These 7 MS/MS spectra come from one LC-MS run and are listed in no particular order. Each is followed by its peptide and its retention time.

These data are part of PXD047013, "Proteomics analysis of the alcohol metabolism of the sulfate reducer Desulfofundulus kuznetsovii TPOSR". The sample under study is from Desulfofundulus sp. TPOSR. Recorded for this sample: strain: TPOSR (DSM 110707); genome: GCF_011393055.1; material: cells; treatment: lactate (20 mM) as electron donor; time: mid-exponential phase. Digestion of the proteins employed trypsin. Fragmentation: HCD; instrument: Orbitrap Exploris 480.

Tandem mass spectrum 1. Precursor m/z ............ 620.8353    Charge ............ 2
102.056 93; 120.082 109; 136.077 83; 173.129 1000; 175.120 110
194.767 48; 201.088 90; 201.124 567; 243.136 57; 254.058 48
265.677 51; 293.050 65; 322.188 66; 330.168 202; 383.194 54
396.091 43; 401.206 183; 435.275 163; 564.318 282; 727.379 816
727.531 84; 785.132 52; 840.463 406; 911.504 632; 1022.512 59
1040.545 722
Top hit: SLEALYELFR
Estimated probability: 99%
Also possible: nothing close
Peak annotations: 102.056: immonium E, 120.082: immonium F, 136.077: immonium Y, 173.129: a2, 175.120: y1, 201.088: internal EA, 201.124: b2, 243.136: internal LE, 322.188: y2, 330.168: b3, 383.194: b4-H2O, 401.206: b4, 435.275: y3, 564.318: y4, 727.379: y5, 840.463: y6, 911.504: y7, 1040.545: y8
Elution time: 48.3 minutes

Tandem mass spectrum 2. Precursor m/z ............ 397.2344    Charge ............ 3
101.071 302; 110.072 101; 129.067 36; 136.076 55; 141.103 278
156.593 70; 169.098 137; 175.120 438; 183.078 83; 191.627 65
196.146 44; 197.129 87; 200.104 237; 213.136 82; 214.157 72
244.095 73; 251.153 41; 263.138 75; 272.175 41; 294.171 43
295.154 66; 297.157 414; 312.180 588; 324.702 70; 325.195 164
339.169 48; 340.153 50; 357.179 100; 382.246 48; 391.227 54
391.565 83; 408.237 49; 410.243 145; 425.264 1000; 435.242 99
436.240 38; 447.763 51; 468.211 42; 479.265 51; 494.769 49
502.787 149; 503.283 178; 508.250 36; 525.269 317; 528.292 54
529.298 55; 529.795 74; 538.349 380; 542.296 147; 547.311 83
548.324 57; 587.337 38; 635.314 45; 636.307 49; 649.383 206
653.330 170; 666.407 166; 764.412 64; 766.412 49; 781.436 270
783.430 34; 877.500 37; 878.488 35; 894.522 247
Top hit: PAQLNQLLHR
Estimated probability: 99%
Also possible: nothing close
Peak annotations: 101.071: immonium Q, 110.072: immonium H, 141.103: a2, 156.593: y2++, 169.098: b2, 175.120: y1, 200.104: internal AQ, 213.136: y3++, 251.153: internal LH, 294.171: y2-H2O, 295.154: y2-NH3, 297.157: b3, 312.180: y2, 325.195: y5-NH3++, 382.246: a4, 391.227: p-H2O+++, 408.237: y3-NH3, 410.243: b4, 425.264: y3, 502.787: y8-NH3++, 538.349: y4, 635.314: b6-NH3, 649.383: y5-NH3, 666.407: y5
Elution time: 28.9 minutes

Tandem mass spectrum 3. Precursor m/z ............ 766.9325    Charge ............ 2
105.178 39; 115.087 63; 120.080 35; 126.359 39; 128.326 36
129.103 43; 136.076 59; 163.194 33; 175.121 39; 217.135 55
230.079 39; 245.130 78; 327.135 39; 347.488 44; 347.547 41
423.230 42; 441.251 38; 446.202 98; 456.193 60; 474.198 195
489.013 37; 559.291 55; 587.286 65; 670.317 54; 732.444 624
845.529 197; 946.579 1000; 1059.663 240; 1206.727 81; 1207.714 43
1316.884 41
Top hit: DGGPFITLPLVFTR
Estimated probability: 99%
Also possible: nothing close
Peak annotations: 120.080: immonium F, 175.121: y1, 217.135: internal PF-CO, 230.079: b3, 245.130: internal PF, 327.135: b4, 456.193: b5-H2O, 474.198: b5, 559.291: a6, 587.286: b6, 670.317: b7-H2O, 732.444: y6, 845.529: y7, 946.579: y8, 1059.663: y9, 1206.727: y10
Elution time: 50.6 minutes

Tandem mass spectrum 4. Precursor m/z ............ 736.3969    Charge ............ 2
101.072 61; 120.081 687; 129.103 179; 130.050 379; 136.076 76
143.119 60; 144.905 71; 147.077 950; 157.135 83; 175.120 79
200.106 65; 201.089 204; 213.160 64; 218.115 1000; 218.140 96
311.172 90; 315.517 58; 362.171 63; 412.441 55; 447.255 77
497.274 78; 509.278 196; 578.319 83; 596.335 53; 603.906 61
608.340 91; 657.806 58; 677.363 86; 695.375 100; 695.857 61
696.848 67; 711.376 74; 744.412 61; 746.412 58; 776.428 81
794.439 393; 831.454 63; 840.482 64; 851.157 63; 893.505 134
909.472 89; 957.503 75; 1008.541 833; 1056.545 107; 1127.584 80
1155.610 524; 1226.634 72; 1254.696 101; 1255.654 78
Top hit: VPTPNVSVVDFVAQ
Estimated probability: 99%
Also possible: nothing close
Peak annotations: 101.072: immonium Q, 120.081: immonium F, 130.050: y1-NH3, 147.077: y1, 200.106: y2-H2O, 201.089: y2-NH3, 218.115: y2, 311.172: internal PNV, 362.171: internal VDF, 497.274: internal PNVSV, 509.278: b5, 608.340: b6, 677.363: b7-H2O, 695.375: b7, 776.428: b8-H2O, 794.439: b8, 893.505: b9, 1008.541: b10, 1155.610: b11, 1254.696: b12
Elution time: 39.7 minutes

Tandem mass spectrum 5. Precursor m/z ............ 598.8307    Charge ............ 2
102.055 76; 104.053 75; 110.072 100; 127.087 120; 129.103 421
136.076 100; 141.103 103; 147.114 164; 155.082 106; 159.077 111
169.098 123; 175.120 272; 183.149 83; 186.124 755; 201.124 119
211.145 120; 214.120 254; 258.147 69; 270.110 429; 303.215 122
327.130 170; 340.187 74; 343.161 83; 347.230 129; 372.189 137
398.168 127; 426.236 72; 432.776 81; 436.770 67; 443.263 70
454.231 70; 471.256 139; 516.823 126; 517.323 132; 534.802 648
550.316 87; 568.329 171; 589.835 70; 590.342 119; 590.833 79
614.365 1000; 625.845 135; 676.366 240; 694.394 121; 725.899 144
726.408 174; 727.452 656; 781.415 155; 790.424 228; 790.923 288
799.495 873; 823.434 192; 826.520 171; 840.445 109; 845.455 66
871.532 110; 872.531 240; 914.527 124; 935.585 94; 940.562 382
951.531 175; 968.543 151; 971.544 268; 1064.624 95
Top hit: AGPGDPELITVK
Estimated probability: 99%
Also possible: nothing close
Peak annotations: 102.055: immonium E, 129.103: y1-H2O, 147.114: y1, 347.230: y3, 398.168: b5, 534.802: y10++, 799.495: y7, 914.527: y8, 971.544: y9
Elution time: 23.7 minutes

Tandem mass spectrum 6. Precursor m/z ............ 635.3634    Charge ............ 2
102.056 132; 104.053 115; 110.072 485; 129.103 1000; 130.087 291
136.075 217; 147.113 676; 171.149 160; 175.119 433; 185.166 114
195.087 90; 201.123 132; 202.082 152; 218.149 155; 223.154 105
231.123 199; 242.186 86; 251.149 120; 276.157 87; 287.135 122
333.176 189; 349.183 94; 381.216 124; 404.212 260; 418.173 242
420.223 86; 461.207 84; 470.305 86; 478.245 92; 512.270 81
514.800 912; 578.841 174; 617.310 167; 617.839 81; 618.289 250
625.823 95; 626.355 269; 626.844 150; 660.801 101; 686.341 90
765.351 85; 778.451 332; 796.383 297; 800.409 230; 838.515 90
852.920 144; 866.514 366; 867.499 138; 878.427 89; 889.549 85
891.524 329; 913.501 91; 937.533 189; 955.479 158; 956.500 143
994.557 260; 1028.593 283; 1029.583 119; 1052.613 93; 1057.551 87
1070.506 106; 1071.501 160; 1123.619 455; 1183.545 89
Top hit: VLTRPAVEAGEK
Estimated probability: 99%
Also possible: nothing close
Peak annotations: 102.056: immonium E, 129.103: y1-H2O, 130.087: y1-NH3, 147.113: y1, 185.166: a2, 276.157: y2, 333.176: y3, 404.212: y4, 470.305: b4, 626.355: p-H2O++, 626.844: p-NH3++, 686.341: y7-NH3, 800.409: y8, 838.515: a8, 866.514: b8, 937.533: b9, 956.500: y9, 994.557: b10, 1057.551: y10, 1123.619: b11
Elution time: 18.0 minutes

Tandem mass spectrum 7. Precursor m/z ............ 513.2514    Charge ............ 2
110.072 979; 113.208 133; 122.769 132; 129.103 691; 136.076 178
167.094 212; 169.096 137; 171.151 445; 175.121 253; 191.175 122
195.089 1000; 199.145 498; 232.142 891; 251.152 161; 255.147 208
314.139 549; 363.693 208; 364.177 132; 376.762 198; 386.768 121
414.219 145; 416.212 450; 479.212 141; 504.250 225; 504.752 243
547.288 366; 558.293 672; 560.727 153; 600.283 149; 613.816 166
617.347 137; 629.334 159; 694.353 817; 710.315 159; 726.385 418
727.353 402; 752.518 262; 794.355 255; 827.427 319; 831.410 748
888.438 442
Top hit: HGHFTVN(+0.98)GR
Estimated probability: 99%
Also possible: nothing close
Peak annotations: 110.072: immonium H, 167.094: a2, 175.121: y1, 195.089: b2, 232.142: y2, 314.139: b3-H2O, 416.212: y7++, 479.212: b4, 504.250: p-H2O++, 504.752: p-H2O++ isotope, 547.288: y5, 694.353: y6, 794.355: b7, 831.410: y7, 888.438: y8
Elution time: 10.2 minutes